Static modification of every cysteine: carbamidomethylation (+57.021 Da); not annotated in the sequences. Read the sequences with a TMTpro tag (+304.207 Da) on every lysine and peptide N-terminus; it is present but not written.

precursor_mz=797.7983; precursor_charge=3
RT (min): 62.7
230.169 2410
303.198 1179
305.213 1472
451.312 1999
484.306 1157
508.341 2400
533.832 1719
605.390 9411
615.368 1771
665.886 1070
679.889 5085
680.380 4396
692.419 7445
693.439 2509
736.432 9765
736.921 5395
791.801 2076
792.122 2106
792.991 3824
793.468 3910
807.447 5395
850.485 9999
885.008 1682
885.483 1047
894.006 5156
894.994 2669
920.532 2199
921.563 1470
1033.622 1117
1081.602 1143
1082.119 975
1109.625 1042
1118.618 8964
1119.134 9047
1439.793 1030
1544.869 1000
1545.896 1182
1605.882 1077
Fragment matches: 451.312 [y1], 508.341 [y2], 605.390 [y3], 303.198 [y3^2+], 692.419 [y4], 807.447 [y5], 920.532 [y6], 1033.622 [y7], 484.306 [b3^2+], 533.832 [b4^2+], 615.368 [b5^2+], 679.889 [b6^2+], 736.432 [b7^2+], 850.485 [b9^2+], 894.006 [b10^2+], 885.008 [b10-18^2+], 885.483 [b10-17^2+], 791.801 [prec-18^3+], 792.122 [prec-17^3+], 305.213 [whole tag]
Match: TKEVYELLDSPGK (99%)
Modifications: only the fixed ones
Monoisotopic mass: 2390.3879 Da
Backbone bonds with an ion: 10 of 12
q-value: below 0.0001
Neutral mass: 2390.373 Da

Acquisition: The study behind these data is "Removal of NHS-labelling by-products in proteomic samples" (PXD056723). Species listed for the study: Homo sapiens and Bos taurus. The sample: strain: Expi293; material: cell line tryptic peptides; treatment: Tris quench. The proteins had been digested by trypsin. The instrument in this experiment was Orbitrap Ascend; ions were fragmented by HCD.